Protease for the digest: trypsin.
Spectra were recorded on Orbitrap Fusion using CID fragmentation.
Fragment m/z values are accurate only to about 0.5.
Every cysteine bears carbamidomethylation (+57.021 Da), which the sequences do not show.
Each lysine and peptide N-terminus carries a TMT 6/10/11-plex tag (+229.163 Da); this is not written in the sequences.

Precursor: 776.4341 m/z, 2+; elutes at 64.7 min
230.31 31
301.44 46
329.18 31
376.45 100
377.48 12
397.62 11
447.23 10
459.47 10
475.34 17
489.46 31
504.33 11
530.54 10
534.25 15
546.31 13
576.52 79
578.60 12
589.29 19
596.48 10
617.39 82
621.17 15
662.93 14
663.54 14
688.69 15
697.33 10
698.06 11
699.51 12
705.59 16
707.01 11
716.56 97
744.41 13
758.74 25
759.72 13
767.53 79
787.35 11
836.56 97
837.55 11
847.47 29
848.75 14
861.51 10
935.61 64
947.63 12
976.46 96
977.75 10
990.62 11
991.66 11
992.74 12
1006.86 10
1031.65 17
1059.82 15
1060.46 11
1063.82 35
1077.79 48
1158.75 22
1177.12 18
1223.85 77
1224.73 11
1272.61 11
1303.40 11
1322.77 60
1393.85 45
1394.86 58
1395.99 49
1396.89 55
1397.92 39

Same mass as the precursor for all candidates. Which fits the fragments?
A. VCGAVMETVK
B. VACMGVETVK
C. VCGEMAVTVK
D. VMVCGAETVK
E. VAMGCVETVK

A = VCGAVMETVK. Matched b and y ions by option: 17 for A, 11 for B, 11 for C, 10 for D and 9 for E.

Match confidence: 99%
Peaks accounted for: y1 at 376.45, y5 at 836.56, b5 at 716.56, b7 at 976.46, b4 at 617.39, prec-18^2 at 767.53, y3 at 576.52, y9 at 1223.85, y6 at 935.61, b8 at 1077.79, a1 at 301.44, y8 at 1063.82, b2 at 489.46, b1 at 329.18, b6 at 847.47, b9-18 at 1158.75, y2 at 475.34, y4 at 705.59, b3 at 546.31, y1+i at 377.48, y5+i at 837.55, y9+i at 1224.73, y7 at 1006.86